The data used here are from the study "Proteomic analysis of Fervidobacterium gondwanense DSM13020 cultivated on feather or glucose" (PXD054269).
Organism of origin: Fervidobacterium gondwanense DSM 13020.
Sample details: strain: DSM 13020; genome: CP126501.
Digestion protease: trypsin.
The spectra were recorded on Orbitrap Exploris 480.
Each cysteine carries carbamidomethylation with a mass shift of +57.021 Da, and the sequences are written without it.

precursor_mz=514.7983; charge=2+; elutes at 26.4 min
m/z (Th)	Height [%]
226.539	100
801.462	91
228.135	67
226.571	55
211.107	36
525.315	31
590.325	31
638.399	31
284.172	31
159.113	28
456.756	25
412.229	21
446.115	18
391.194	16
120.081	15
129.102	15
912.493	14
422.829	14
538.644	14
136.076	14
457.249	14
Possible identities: {"VQYLIGAHK": "99%"}
Mods: none
Elemental formula: C48H77N13O12
Theoretical neutral mass: 1027.5815 Da
Bond coverage: 5 of 8
Source protein: 3-oxoacyl-[acyl-carrier-protein] synthase-3 (SAMN02745226_00636, A0A1M7S7Q4)
Residues: 96-104
Taxon: Fervidobacterium gondwanense
Stretches of unproven order: V1-Q2, G6-A7, H8-K9
Assignments:
y(2) +HK	284.172
y(4) +GA	412.229
y(5) +I	525.315
y(6) +L	638.399
y(7) +Y	801.462
b(2) +VQ	228.135
b(3) +Y	391.194
y(1)-H2O	129.102
y(8)-NH3	912.493
y(8)-NH3++	456.756
b(2)-NH3	211.107
Imm-Y	136.076